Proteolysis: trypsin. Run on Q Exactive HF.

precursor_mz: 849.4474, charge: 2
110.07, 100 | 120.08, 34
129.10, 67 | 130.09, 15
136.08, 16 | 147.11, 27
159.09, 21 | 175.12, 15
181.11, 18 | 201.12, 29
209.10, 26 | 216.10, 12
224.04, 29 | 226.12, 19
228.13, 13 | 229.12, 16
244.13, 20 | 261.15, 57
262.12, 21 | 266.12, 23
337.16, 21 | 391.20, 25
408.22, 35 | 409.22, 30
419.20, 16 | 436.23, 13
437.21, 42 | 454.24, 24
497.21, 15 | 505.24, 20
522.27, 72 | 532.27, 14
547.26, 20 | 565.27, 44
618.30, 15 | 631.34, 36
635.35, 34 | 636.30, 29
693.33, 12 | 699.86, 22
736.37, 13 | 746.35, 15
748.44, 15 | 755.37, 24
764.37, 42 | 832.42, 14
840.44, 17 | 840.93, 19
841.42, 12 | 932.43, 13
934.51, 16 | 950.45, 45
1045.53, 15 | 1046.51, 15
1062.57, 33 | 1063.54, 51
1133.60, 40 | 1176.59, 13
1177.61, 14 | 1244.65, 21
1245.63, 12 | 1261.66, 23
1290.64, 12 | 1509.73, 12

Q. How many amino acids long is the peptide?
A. It contains 15 residues.

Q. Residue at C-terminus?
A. K = lysine.

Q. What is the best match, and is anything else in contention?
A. EVAHQAGAWLINFNK, probability 0.90

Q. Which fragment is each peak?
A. 147.11 = y1, 261.15 = y2, 408.22 = y3, 522.27 = y4, 635.35 = y5, 748.44 = y6, 934.51 = y7, 1062.57 = y9, 1133.60 = y10, 1261.66 = y11, 631.34 = y11(2+), 699.86 = y12(2+), 229.12 = b2, 437.21 = b4, 565.27 = b5, 636.30 = b6, 693.33 = b7, 764.37 = b8, 950.45 = b9, 1063.54 = b10, 532.27 = b10(2+), 1176.59 = b11, 1290.64 = b12, 129.10 = y1-H2O, 130.09 = y1-NH3, 244.13 = y2-NH3, 391.20 = y3-NH3, 505.24 = y4-NH3, 1244.65 = y11-NH3, 419.20 = b4-H2O, 547.26 = b5-H2O, 618.30 = b6-H2O, 746.35 = b8-H2O, 932.43 = b9-H2O, 1045.53 = b10-H2O, 1046.51 = b10-NH3, 201.12 = a2, 409.22 = a4, 736.37 = a8, 840.44 = precursor-H2O(2+), 840.93 = precursor-NH3(2+), 181.11 = int. AH-CO, 209.10 = int. AH, 228.13 = int. IN, 262.12 = int. NF, 266.12 = int. HQ, 337.16 = int. AHQ, 436.23 = int. VAHQ, 110.07 = imm H, 120.08 = imm F, 159.09 = imm W, 1177.61 = b11 iso1